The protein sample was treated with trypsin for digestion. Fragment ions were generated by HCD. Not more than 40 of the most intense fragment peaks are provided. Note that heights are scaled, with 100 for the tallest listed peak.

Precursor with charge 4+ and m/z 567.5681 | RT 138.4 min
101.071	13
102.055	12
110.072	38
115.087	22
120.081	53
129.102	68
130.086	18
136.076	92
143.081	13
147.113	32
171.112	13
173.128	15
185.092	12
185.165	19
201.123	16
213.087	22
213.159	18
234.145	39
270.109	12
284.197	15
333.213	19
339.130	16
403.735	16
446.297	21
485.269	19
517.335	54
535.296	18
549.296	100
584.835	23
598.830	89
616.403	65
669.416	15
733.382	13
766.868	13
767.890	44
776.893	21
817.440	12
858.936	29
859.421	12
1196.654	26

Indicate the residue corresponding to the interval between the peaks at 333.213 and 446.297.
The match is leucine or isoleucine (L/I): gap 113.084, residue mass 113.084.

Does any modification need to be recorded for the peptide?
Negative.

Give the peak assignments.
101.071 (immonium Q) | 110.072 (immonium H) | 129.102 (y1-18) | 130.086 (y1-17) | 136.076 (immonium Y) | 147.113 (y1) | 171.112 (VA internal) | 185.092 (PD-28 internal) | 185.165 (LV-28 internal) | 213.087 (PD internal) | 213.159 (LV internal) | 234.145 (y2) | 270.109 (PDG internal) | 284.197 (VAL internal) | 333.213 (y3) | 403.735 (b7^2) | 446.297 (y4) | 485.269 (b8^2) | 517.335 (y5) | 549.296 (b9^2) | 598.830 (b10^2) | 616.403 (y6) | 733.382 (b13^2) | 767.890 (b14-18^2) | 776.893 (b14^2) | 1196.654 (b10)

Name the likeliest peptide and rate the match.
RLNTLAHYQVPDGSVVALVSK - confident

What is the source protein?
Plexin-A4 (PLXNA4, Q9HCM2), residues 1580 to 1600.

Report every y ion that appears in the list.
y1, y2, y3, y4, y5 and y6.